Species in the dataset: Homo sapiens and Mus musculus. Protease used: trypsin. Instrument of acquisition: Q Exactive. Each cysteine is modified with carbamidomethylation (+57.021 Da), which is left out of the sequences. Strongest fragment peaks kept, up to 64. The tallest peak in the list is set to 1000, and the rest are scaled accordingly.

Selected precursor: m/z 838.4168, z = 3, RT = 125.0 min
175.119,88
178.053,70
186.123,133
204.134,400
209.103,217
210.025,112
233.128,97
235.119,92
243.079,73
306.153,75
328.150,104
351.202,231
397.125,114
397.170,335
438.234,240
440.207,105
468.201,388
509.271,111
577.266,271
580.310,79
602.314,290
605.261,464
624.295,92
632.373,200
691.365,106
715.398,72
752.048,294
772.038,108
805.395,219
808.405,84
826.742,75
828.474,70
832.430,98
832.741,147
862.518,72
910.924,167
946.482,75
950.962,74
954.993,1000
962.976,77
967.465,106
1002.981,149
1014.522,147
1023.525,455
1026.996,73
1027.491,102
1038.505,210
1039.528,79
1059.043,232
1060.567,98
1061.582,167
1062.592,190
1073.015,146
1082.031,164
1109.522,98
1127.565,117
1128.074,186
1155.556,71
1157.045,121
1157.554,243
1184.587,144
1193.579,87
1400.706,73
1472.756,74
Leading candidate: VCHAHPTLSEAFREANLAASFGK
Probability: 99%
Mods: only the fixed ones | Formula: C110H169N33O33S | Calculated monoisotopic mass: 2512.2281 Da | Precursor error: +0.2 ppm | Share of listed intensity explained: 67% | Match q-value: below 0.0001 | From protein: Dihydrolipoyl dehydrogenase, mitochondrial (DLD, P09622) | Taxon: Homo sapiens | Neutral mass: 2512.229 Da | Order taken from the database: P6-E10, A11-N16, G22-K23
Annotated peaks: 204.134 y2, 351.202 y3, 438.234 y4, 509.271 y5, 580.310 y6, 691.365 y13++, 954.993 y18++, 1023.525 y19++, 1059.043 y20++, 1127.565 y21++, 752.048 y21+++, 805.395 y22+++, 397.170 b3, 468.201 b4, 605.261 b5, 910.924 b16++, 967.465 b17++, 1002.981 b18++, 1038.505 b19++, 1082.031 b20++, 1155.556 b21++, 186.123 y2-H2O, 946.482 y18-NH3++, 1014.522 y19-H2O++, 1073.015 b20-H2O++, 440.207 a4, 577.266 a5, 832.741 precursor-NH3+++, 209.103 int. HA, 235.119 int. HP, 306.153 int. AHP, 1128.074 y21++ isotope